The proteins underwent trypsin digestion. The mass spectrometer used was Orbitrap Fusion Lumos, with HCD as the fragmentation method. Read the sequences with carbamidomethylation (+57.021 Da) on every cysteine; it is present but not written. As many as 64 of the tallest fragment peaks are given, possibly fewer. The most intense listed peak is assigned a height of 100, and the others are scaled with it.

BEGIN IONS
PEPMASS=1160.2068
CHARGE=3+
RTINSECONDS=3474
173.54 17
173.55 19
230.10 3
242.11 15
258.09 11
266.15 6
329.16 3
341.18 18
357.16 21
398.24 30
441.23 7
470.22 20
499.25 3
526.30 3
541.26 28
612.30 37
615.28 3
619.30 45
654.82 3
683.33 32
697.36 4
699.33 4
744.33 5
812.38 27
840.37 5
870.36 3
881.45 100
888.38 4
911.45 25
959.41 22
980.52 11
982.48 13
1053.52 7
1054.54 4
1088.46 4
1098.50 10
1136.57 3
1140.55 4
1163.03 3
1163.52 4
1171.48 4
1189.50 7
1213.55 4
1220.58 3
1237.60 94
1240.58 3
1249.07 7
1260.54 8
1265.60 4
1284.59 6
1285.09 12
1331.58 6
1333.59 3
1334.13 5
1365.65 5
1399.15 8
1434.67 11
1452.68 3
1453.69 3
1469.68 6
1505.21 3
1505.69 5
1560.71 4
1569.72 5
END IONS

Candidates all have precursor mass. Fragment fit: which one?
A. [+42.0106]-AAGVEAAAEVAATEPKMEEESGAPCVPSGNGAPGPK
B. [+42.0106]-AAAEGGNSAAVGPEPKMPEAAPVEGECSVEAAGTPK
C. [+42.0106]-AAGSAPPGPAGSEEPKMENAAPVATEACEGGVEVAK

Answer: A

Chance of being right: 99%
Peak annotations: 398.24 (y4+); 526.30 (y6+); 697.36 (y8+); 881.45 (y10+); 441.23 (y10++); 980.52 (y11+); 1140.55 (y12+); 1237.60 (y13+); 619.30 (y13++); 654.82 (y14++); 1365.65 (y15+); 1452.68 (y16+); 1098.50 (y22++); 1163.03 (y23++); 1213.55 (y24++); 1249.07 (y25++); 1284.59 (y26++); 1334.13 (y27++); 1469.68 (y30++); 1569.72 (y32++); 242.11 (b3+); 341.18 (b4+); 470.22 (b5+); 541.26 (b6+); 612.30 (b7+); 683.33 (b8+); 812.38 (b9+); 911.45 (b10+); 982.48 (b11+); 1053.52 (b12+); 1220.58 (y13-NH3+); 1434.67 (y16-H2O+); 1560.71 (y32-H2O++); 1136.57 (b13-H2O+); 1265.60 (b14-H2O+); 230.10 (internal-PC-CO); 258.09 (internal-PC); 357.16 (internal-PCV); 615.28 (internal-PKMEE); 744.33 (internal-PKMEEE); 1285.09 (y26++ iso1); 1453.69 (y16+ iso1)